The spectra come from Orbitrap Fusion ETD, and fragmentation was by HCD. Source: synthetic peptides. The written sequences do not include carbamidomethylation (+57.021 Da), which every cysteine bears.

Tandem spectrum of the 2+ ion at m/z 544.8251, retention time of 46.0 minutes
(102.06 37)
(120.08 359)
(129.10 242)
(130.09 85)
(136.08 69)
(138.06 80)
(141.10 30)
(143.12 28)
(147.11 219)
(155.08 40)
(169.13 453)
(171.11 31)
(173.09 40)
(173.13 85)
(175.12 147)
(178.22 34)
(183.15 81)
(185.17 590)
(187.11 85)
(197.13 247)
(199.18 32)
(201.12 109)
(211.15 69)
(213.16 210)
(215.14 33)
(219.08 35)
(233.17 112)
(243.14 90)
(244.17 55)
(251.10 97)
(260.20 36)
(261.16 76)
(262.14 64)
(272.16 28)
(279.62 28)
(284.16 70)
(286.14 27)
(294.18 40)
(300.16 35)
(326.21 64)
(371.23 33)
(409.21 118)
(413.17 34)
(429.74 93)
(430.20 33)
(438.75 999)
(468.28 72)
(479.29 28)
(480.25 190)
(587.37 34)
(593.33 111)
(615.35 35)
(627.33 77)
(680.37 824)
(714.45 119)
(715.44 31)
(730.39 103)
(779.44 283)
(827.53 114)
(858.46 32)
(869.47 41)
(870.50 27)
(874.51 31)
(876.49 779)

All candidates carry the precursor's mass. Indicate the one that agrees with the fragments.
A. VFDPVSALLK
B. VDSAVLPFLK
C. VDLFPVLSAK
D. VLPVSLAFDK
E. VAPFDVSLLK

Option D. A count of matched b and y ions gives 2 for A, 3 for B, 2 for C, 10 for D and 3 for E.

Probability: 99%
Peak identities: y1 at 147.11, y2 at 262.14, y3 at 409.21, y4 at 480.25, y5 at 593.33, y6 at 680.37, y7 at 779.44, y8 at 876.49, y8²⁺ at 438.75, b2 at 213.16, y1-H2O at 129.10, y1-NH3 at 130.09, y8-H2O²⁺ at 429.74, a2 at 185.17, internal PV-CO at 169.13, internal SL-CO at 173.13, internal LP-CO at 183.15, internal VS at 187.11, internal PV at 197.13, internal SL at 201.12, internal LP at 211.15, internal SLA at 272.16, internal PVS at 284.16, internal VSLA at 371.23, internal PVSLA at 468.28, internal PVSLAF at 615.35, imm. F at 120.08